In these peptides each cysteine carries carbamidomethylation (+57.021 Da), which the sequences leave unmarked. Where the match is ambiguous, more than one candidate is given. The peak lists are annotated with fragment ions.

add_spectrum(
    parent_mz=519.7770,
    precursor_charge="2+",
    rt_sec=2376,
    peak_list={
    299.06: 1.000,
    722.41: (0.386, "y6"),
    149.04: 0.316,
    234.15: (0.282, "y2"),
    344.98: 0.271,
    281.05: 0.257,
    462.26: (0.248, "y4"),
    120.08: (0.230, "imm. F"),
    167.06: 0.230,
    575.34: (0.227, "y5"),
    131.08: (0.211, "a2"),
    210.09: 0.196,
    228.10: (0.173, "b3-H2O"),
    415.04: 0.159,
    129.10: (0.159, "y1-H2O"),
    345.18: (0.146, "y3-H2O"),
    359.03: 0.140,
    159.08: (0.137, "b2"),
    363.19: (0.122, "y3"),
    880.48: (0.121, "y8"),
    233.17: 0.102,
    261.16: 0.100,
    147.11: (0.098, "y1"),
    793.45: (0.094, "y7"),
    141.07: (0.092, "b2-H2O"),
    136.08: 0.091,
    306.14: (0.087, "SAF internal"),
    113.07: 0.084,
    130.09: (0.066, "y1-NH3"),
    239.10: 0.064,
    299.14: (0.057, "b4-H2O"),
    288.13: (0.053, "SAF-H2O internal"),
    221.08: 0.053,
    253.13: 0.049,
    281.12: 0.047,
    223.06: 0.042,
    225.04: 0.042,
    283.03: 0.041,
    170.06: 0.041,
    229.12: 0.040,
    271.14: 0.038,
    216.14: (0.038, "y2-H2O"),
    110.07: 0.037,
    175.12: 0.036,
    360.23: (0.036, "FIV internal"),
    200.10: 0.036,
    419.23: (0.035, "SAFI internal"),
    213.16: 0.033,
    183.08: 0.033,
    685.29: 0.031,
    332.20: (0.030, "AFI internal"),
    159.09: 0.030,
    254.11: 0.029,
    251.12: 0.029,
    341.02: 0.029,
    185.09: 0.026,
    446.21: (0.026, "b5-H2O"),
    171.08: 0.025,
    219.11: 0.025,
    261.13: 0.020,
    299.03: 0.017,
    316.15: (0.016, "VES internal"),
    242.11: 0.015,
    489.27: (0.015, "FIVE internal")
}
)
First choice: GTSAFIVESK
Match confidence: high
Competing matches: none
Elemental formula: C46H75N11O16 | Precursor mass error: +0.1 ppm | Intensity explained: 45% | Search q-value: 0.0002 | From protein: Acyl-CoA dehydrogenase, short-chain specific (acdB, Q188I5) | Position in protein: 178-187 | Order not fixed by the main ion series: G1-T2

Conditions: Organism: Clostridioides difficile 630. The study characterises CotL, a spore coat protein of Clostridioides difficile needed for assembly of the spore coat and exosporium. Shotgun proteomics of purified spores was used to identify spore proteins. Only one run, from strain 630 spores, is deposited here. Sample details: strain: 630; material: spores; extract: total spore proteins, urea 8 M. Digestion was done with trypsin. Note that the data were acquired on Q Exactive HF with HCD fragmentation.